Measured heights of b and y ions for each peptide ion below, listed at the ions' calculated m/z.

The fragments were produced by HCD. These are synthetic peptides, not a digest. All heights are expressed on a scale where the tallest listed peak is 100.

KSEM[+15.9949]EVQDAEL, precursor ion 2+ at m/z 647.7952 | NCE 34
132.102	74	y1
216.134	7	b2
261.145	18	y2
311.131	11	b5^2
332.182	3	y3
345.177	9	b3
360.665	21	b6^2
424.695	18	b7^2
447.209	1	y4
482.208	36	b8^2
492.212	13	b4
517.727	4	b9^2
575.267	4	y5
621.255	54	b5
674.336	4	y6
720.323	100	b6
848.382	31	b7
963.409	73	b8
1034.446	38	b9
1163.489	16	b10

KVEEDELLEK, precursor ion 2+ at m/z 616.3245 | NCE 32
147.113	36	y1
228.171	16	b2
276.155	34	y2
357.213	8	b3
365.666	1	b6^2
389.239	23	y3
486.256	4	b4
502.324	15	y4
601.283	10	b5
631.366	16	y5
730.325	17	b6
746.393	14	y6
843.409	30	b7
875.436	22	y7
956.494	22	b8
1004.478	100	y8
1085.536	14	b9
1103.547	60	y9

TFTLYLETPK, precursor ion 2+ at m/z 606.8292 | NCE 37
147.113	39	y1
244.166	100	y2
249.123	46	b2
345.213	26	y3
350.171	13	b3
474.256	12	y4
587.340	19	y5
750.403	35	y6
863.487	10	y7
964.535	21	y8

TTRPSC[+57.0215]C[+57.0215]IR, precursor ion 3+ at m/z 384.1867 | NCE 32
175.119	15	y1
203.103	2	b2
224.620	1	y3^2
288.203	7	y2
359.204	4	b3
396.678	7	y6^2
448.234	17	y3
474.729	40	y7^2
525.253	100	y8^2
543.289	3	b5
608.264	7	y4
695.296	6	y5
703.319	2	b6
792.349	20	y6

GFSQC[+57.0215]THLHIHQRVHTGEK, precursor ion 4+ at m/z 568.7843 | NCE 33
147.113	56	y1
205.097	25	b2
333.177	14	y3
434.225	17	y4
477.759	8	y8^2
546.289	25	y9^2
564.973	13	y14^3
602.831	14	y10^2
618.316	35	y15^3
661.003	8	y16^3
671.360	24	y11^2
690.013	100	y17^3
727.902	20	y12^2
796.432	24	y13^2
846.956	20	y14^2
926.971	24	y15^2
1091.570	11	y9